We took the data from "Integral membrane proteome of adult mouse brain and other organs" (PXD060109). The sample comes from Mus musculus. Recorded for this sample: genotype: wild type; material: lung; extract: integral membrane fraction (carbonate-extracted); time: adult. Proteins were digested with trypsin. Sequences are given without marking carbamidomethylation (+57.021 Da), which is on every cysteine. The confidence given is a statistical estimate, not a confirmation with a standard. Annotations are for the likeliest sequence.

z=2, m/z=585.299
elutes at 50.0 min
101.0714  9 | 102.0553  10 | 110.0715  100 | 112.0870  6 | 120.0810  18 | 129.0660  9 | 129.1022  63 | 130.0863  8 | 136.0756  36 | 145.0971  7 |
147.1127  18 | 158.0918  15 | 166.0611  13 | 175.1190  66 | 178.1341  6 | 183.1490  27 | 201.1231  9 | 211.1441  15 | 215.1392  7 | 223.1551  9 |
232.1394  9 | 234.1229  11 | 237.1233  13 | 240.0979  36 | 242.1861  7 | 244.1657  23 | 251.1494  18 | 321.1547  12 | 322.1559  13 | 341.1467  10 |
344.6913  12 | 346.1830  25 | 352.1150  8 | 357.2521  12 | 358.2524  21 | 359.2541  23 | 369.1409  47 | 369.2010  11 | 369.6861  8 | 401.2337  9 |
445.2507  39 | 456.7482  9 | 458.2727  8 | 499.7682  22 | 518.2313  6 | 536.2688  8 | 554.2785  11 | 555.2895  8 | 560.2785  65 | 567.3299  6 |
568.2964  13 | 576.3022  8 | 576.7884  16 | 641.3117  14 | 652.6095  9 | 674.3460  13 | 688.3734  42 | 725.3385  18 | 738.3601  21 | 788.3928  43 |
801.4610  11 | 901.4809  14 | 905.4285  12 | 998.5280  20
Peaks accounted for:
  175.12 y1 +R
  346.18 y3 +GN
  445.25 y4 +V
  560.28 y5 +D
  688.37 y6 +K
  344.69 y6++
  801.46 y7 +L
  401.23 y7++
  240.10 b2 +[-17.0265]-QQ
  369.14 b3 +E
  158.09 y1-NH3
  456.75 y8-H2O++
  352.12 b3-NH3
  341.15 a3
  576.79 precursor-NH3++
  101.07 imm(Q)
  102.06 imm(E)
  112.09 imm(R-NH3)
Possible peptides:
  [-17.0265]-QQELKDVGNR	99%
Elemental formula: C48H80N16O18 | Monoisotopic mass: 1168.5836 Da | Matched intensity: 36% | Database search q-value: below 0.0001 | Source protein: Catenin alpha-1 (Ctnna1, P26231) | Protein's organism: Mus musculus | Neutral mass: 1168.583 Da
Probable second peptide in the scan: LHKDDRDANFHCAAHYDLPSGQHGR, 5+, precursor 584.27. Ions: y2 232.14, b2 251.15, y3 369.20, y5 554.28, y6 641.31, y7 738.36